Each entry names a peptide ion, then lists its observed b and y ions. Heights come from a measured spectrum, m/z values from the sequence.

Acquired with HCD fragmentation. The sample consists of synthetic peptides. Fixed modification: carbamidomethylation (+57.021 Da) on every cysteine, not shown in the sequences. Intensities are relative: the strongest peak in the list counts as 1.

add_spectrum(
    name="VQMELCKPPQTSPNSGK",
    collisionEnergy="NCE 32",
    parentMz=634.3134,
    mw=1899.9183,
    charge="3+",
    ms2=[(147.11,0.062,"y1+"),(204.13,0.070,"y2+"),(228.13,0.839,"b2+"),(251.63,0.008,"y5++"),(291.17,0.084,"y3+"),(359.17,0.070,"b3+"),(405.21,0.021,"y4+"),(458.23,0.051,"y9++"),(488.22,0.040,"b4+"),(502.26,0.238,"y5+"),(506.76,0.362,"y10++"),(570.80,0.139,"y11++"),(589.29,0.139,"y6+"),(601.30,0.023,"b5+"),(650.82,0.158,"y12++"),(690.34,0.117,"y7+"),(707.36,0.144,"y13++"),(761.33,0.008,"b6+"),(771.88,0.156,"y14++"),(818.40,0.033,"y8+"),(837.40,0.335,"y15++"),(901.43,0.016,"y16++"),(915.45,0.180,"y9+"),(1012.51,1.000,"y10+"),(1140.60,0.075,"y11+"),(1300.63,0.029,"y12+"),(1413.72,0.012,"y13+")]
)

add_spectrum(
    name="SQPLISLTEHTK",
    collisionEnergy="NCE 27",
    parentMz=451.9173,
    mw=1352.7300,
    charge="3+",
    ms2=[(147.11,0.028,"y1+"),(193.11,0.002,"y3++"),(216.10,0.667,"b2+"),(248.16,0.065,"y2+"),(257.63,0.004,"y4++"),(308.16,0.028,"y5++"),(313.15,0.012,"b3+"),(364.70,0.017,"y6++"),(385.22,0.091,"y3+"),(408.22,0.049,"y7++"),(426.23,0.027,"b4+"),(464.76,0.070,"y8++"),(514.26,0.074,"y4+"),(521.30,0.075,"y9++"),(539.32,0.012,"b5+"),(569.83,1.000,"y10++"),(604.32,0.002,"b11++"),(615.31,0.256,"y5+"),(626.35,0.015,"b6+"),(728.39,0.117,"y6+"),(815.43,0.488,"y7+"),(928.51,0.472,"y8+"),(1041.59,0.096,"y9+")]
)

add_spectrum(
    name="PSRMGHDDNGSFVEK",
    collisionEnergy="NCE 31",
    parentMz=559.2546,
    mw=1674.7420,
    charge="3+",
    ms2=[(147.11,0.746,"y1+"),(185.09,0.045,"b2+"),(276.16,0.453,"y2+"),(333.66,0.536,"b6++"),(341.19,0.065,"b3+"),(375.22,0.153,"y3+"),(391.17,0.598,"b7++"),(448.69,0.708,"b8++"),(472.23,0.051,"b4+"),(505.71,0.316,"b9++"),(522.29,0.089,"y4+"),(529.26,0.119,"b5+"),(534.22,0.308,"b10++"),(574.25,0.101,"y10++"),(577.74,0.965,"b11++"),(602.77,0.057,"y11++"),(609.32,0.072,"y5+"),(651.27,1.000,"b12++"),(666.35,0.350,"y6+"),(668.29,0.045,"y12++"),(700.80,0.371,"b13++"),(746.34,0.072,"y13++"),(765.33,0.319,"b14++"),(780.39,0.282,"y7+"),(789.85,0.333,"y14++"),(895.42,0.246,"y8+"),(1010.44,0.258,"y9+"),(1154.46,0.033,"b11+"),(1301.53,0.036,"b12+")]
)

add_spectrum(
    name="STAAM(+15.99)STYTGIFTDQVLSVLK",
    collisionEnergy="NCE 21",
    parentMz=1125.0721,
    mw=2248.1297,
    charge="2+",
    ms2=[(260.20,0.212,"y2+"),(446.30,0.250,"y4+"),(666.28,0.263,"b7+"),(829.34,0.223,"b8+"),(960.00,0.274,"y17++"),(995.51,0.449,"y18++"),(1031.03,0.515,"y19++"),(1100.49,0.359,"b11+"),(1149.65,0.791,"y10+"),(1319.76,0.813,"y12+"),(1420.80,1.000,"y13+"),(1583.87,0.581,"y14+"),(1684.92,0.318,"y15+"),(1771.95,0.329,"y16+")]
)

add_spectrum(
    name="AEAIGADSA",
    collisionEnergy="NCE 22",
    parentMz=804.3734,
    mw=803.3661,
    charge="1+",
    ms2=[(177.09,0.033,"y2+"),(272.12,0.449,"b3+"),(292.11,0.057,"y3+"),(363.15,0.032,"y4+"),(385.21,0.581,"b4+"),(420.17,0.868,"y5+"),(442.23,0.310,"b5+"),(513.27,0.952,"b6+"),(533.26,0.976,"y6+"),(604.29,0.719,"y7+"),(628.29,1.000,"b7+"),(715.33,0.896,"b8+"),(733.34,0.032,"y8+")]
)

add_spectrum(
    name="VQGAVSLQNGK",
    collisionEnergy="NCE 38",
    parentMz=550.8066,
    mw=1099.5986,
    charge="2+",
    ms2=[(147.11,0.081,"y1+"),(204.13,0.182,"y2+"),(228.13,0.818,"b2+"),(285.16,0.478,"b3+"),(318.18,0.703,"y3+"),(356.19,0.196,"b4+"),(373.21,0.010,"y7++"),(446.24,0.450,"y4+"),(542.29,0.115,"b6+"),(559.32,0.372,"y5+"),(646.35,1.000,"y6+"),(745.42,0.363,"y7+"),(816.46,0.135,"y8+"),(873.48,0.879,"y9+"),(1001.54,0.017,"y10+")]
)

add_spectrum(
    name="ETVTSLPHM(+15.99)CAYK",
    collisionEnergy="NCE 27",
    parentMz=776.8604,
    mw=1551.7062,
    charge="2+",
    ms2=[(147.11,0.040,"y1+"),(231.10,0.058,"b2+"),(310.18,0.050,"y2+"),(330.17,0.045,"b3+"),(381.21,0.015,"y3+"),(431.21,0.065,"b4+"),(461.70,0.076,"y7++"),(518.24,0.050,"y8++"),(518.25,0.050,"b5+"),(541.24,0.065,"y4+"),(561.76,0.060,"y9++"),(612.28,0.180,"y10++"),(631.33,0.021,"b6+"),(661.82,0.096,"y11++"),(688.28,0.041,"y5+"),(712.34,0.047,"y12++"),(825.34,0.074,"y6+"),(922.39,1.000,"y7+"),(1012.48,0.013,"b9+"),(1035.47,0.113,"y8+"),(1122.51,0.191,"y9+"),(1223.55,0.128,"y10+"),(1243.54,0.018,"b11+"),(1406.61,0.022,"b12+")]
)